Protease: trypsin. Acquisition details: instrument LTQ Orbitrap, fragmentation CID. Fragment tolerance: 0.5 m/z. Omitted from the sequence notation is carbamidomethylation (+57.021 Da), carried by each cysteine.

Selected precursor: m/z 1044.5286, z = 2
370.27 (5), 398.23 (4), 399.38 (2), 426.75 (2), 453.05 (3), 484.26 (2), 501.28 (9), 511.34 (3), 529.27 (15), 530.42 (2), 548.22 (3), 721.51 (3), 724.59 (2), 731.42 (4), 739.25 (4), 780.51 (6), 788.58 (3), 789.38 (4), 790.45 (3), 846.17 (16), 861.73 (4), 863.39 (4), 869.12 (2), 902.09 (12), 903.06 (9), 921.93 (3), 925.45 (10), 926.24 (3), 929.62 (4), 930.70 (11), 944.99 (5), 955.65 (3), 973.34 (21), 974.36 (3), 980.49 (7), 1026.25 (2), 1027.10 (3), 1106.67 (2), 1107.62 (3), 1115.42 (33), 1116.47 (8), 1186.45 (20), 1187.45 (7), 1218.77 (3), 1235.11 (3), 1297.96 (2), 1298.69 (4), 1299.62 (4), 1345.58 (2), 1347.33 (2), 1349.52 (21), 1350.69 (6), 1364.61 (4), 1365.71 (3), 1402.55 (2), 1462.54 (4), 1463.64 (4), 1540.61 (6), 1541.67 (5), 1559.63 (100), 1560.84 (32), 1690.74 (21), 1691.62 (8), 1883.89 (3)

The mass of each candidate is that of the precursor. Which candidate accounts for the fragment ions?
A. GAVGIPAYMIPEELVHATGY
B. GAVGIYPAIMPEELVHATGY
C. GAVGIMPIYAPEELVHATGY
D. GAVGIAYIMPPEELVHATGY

C; GAVGIMPIYAPEELVHATGY.

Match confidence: high, 99%
Fragment ions:
y5 548.22
y10 1115.42
y11 1186.45
y12 1349.52
y13 1462.54
y14 1559.63
y14²⁺ 780.51
y15 1690.74
y15²⁺ 846.17
y17²⁺ 930.70
y18²⁺ 980.49
b5 398.23
b6 529.27
b8 739.25
b10 973.34
b15 1540.61
b18²⁺ 925.45
y17-H2O²⁺ 921.93
a5 370.27
a6 501.28
b6 13C 530.42
b10 13C 974.36
y10 13C 1116.47
y11 13C 1187.45
y12 13C 1350.69
y13 13C 1463.64
y15 13C 1691.62